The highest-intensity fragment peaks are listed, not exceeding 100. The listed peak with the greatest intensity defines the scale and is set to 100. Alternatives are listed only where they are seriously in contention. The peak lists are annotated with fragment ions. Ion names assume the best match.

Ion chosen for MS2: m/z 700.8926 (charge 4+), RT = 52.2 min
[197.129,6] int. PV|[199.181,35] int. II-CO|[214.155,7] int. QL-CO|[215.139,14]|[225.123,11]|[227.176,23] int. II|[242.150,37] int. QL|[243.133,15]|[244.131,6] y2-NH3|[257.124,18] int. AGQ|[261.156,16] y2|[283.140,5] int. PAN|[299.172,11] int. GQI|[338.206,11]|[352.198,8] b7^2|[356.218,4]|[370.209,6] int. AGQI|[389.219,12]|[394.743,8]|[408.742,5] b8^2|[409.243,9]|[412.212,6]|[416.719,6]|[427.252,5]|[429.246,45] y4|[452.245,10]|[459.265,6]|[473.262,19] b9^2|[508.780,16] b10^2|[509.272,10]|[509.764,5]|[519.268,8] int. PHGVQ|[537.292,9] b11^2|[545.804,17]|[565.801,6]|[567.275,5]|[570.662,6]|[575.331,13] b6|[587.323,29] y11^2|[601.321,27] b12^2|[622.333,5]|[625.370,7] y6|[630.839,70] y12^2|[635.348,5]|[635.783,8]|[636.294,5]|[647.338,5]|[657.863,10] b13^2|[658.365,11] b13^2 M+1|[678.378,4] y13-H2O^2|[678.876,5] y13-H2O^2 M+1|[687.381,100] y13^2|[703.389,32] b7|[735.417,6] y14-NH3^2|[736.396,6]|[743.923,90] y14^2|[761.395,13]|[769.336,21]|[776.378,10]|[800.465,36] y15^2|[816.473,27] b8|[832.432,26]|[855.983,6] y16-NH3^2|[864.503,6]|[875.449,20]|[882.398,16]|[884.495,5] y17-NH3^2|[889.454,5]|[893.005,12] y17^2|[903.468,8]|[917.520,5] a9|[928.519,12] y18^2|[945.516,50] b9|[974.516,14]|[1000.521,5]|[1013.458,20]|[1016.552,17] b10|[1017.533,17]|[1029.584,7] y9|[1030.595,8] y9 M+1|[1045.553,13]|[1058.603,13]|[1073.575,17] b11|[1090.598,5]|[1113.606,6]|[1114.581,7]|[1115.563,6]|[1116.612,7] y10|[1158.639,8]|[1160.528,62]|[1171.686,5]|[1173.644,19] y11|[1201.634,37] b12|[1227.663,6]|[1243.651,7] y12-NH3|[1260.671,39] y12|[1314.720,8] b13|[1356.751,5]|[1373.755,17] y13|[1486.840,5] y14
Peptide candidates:
1. LAPHGVQLEAGQIILSGSFTRPVPANK (prob. 99%)
Modifications: none
Chemical formula: C126H206N36O36
Intensity explained: 67%
Cleavages seen: 16 of 26
Protein: 2-oxo-hepta-3-ene-1,7-dioic acid hydratase (hpaH, A0A6L9JJT5)
Position in protein: 222-248
Measured neutral mass: 2799.541 Da
Probable co-eluting peptide: EILAVVEAVSNEK (2+, m/z 700.89): 243.13 -> b2 | 356.22 -> b3 | 427.25 -> b4 | 647.34 -> y6 | 776.38 -> y7 | 875.45 -> y8 | 974.52 -> y9 | 1045.55 -> y10 | 1158.64 -> y11

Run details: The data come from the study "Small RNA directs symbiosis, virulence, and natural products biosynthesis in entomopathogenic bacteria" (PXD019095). The sample was taken from Photorhabdus laumondii. The proteins underwent trypsin digestion. The instrument used was Q Exactive.